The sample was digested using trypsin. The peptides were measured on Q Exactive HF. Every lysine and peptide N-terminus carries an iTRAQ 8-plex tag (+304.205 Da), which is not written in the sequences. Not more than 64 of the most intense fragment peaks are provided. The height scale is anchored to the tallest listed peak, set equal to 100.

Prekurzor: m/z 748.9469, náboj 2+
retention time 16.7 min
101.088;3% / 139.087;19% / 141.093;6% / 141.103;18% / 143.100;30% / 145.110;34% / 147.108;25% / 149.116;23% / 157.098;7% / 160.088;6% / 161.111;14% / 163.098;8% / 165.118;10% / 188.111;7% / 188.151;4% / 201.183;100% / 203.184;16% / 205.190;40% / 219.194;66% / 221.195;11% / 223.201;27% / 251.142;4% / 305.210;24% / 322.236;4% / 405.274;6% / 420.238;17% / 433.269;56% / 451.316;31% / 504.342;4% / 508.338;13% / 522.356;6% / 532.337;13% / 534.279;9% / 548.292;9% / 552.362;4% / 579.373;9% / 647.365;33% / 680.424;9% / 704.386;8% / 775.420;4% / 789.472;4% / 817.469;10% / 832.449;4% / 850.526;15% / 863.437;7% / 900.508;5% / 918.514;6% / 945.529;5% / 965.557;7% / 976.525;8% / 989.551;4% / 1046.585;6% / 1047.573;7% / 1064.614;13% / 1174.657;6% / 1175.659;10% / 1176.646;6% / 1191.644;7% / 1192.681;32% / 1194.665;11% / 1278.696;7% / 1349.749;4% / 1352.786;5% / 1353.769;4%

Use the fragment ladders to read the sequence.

Precursor neutral mass is 1495.879 Da (m/z 748.9469, charge state 2+).

Reading from the C-terminal end, the y series starts at water plus a proton (19.018):
y1 451.316: +432.298 = K(+304.21)
y2 508.338: +57.022 = G
y3 579.373: +71.035 = A
y4 680.424: +101.051 = T
y6 850.526: +170.102 = a gap (could be A + V, or G + L/I, in either order)
y7 965.557: +115.031 = D
y8 1064.614: +99.057 = V
From: last y ion; to: whole peptide (MH+); difference: 432.27 = Q with the terminal +304.21

The b ions, taken from the N-terminus, build up from a proton (1.007):
b1 433.269: +432.262 = Q with the terminal +304.21
b2 532.337: +99.068 = V
b3 647.365: +115.028 = D
b4 704.386: +57.021 = G
b5 817.469: +113.083 = L/I
b6 918.514: +101.045 = T
b7 989.551: +71.037 = A
Step from the last b ion to MH+ less water: 489.32 = a gap (could be G + K(+304.21), in either order)

matched_peptide = QVDGLTAGK; calculated_mass = 1495.882 Da. The masses do not tell L from I, so that choice is not read from the ladders.

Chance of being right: 99%
Ions assigned: 305.210 = cleaved tag | 405.274 = a_1 | 433.269 = b_1 | 451.316 = y_1 | 504.342 = a_2 | 508.338 = y_2 | 532.337 = b_2 | 579.373 = y_3 | 647.365 = b_3 | 680.424 = y_4 | 704.386 = b_4 | 789.472 = a_5 | 817.469 = b_5 | 850.526 = y_6 | 900.508 = b_6-H2O | 918.514 = b_6 | 965.557 = y_7 | 989.551 = b_7 | 1064.614 = y_8